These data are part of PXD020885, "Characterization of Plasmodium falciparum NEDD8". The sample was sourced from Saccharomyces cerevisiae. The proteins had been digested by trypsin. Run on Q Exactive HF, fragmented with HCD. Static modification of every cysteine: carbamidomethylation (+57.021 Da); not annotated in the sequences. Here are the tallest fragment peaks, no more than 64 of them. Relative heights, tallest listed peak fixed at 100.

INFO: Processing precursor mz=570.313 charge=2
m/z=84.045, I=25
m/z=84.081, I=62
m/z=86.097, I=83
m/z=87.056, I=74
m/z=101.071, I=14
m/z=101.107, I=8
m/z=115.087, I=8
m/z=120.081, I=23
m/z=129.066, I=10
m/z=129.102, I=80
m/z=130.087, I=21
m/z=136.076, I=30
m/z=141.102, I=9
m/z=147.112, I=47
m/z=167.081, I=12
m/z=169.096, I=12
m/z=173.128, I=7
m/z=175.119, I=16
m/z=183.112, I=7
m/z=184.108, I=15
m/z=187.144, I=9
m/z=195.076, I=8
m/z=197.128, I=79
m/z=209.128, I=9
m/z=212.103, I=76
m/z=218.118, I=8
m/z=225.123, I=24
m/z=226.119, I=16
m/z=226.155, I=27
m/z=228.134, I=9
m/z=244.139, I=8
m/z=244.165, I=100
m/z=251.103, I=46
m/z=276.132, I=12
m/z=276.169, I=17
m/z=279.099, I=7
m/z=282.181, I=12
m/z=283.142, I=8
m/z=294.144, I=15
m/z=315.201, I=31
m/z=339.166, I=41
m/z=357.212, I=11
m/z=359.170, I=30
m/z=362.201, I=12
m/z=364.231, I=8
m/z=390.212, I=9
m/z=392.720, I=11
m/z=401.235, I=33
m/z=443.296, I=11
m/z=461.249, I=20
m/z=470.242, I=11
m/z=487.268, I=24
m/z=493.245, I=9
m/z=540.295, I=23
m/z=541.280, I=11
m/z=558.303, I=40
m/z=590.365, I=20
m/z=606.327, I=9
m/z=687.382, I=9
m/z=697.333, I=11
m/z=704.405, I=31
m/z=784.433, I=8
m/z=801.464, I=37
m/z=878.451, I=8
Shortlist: {"(-17.03)-QLNPNFKAPK": "confident"}
Mods: cyclisation to pyroglutamate on the N-terminus
Formula: C53H82N14O14
Matched intensity: 77%
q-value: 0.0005
Protein match: Asparagine--tRNA ligase, cytoplasmic (DED81, P38707)
Protein's organism: Saccharomyces cerevisiae
Precursor neutral mass: 1138.611 Da
Explained peaks: 147.112 = y1 | 244.165 = y2 | 315.201 = y3 | 443.296 = y4 | 590.365 = y5 | 704.405 = y6 | 801.464 = y7 | 401.235 = y7^2+ | 225.123 = b2 | 339.166 = b3 | 697.333 = b6 | 129.102 = y1-H2O | 130.087 = y1-NH3 | 226.155 = y2-H2O | 687.382 = y6-NH3 | 784.433 = y7-NH3 | 392.720 = y7-NH3^2+ | 878.451 = b8-H2O | 84.045 = a1 | 197.128 = a2 | 141.102 = int AP-CO | 169.096 = int AP | 184.108 = int NP-CO | 212.103 = int NP | 228.134 = int LN | 276.169 = int FK | 359.170 = int PNF | 390.212 = int NFK | 461.249 = int NFKA | 487.268 = int PNFK | 558.303 = int PNFKA | 84.081 = imm. K-NH3 | 86.097 = imm. L/I | 87.056 = imm. N | 101.071 = imm. Q | 101.107 = imm. K | 120.081 = imm. F